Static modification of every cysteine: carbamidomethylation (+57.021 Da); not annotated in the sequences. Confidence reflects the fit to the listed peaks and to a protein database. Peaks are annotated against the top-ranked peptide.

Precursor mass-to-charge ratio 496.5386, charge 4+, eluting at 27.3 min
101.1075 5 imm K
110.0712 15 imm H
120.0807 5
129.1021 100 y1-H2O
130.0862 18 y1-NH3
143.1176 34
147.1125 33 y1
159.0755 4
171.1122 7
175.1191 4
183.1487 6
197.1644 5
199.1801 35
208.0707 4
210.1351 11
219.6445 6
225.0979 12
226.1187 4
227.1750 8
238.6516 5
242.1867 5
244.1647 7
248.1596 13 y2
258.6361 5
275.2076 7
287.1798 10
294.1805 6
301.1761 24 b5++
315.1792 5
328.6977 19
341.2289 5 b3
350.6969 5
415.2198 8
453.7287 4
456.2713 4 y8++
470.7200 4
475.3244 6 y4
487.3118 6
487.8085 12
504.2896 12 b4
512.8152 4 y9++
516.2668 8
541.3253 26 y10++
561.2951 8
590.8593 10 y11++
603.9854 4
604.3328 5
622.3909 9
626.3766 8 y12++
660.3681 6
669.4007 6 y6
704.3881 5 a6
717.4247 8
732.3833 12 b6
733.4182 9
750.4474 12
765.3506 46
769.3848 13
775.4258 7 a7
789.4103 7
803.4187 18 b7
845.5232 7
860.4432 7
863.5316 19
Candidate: ALRYPMAVGLNKGHKVTK
Probability: 0.99
Molecular formula: C89H151N27O22S | Monoisotopic mass: 1982.1248 Da | Precursor error: +0.3 ppm | Intensity explained: 44% | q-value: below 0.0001 | Source protein: Large ribosomal subunit protein eL36 (RPL36, Q9Y3U8) | Protein positions: 2-19 | Observed mass: 1982.125 Da

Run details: Sample: Homo sapiens. Conditions of this sample: treatment: untreated. The digesting enzyme was trypsin. MS instrument: Orbitrap Exploris 240 | fragmentation: HCD.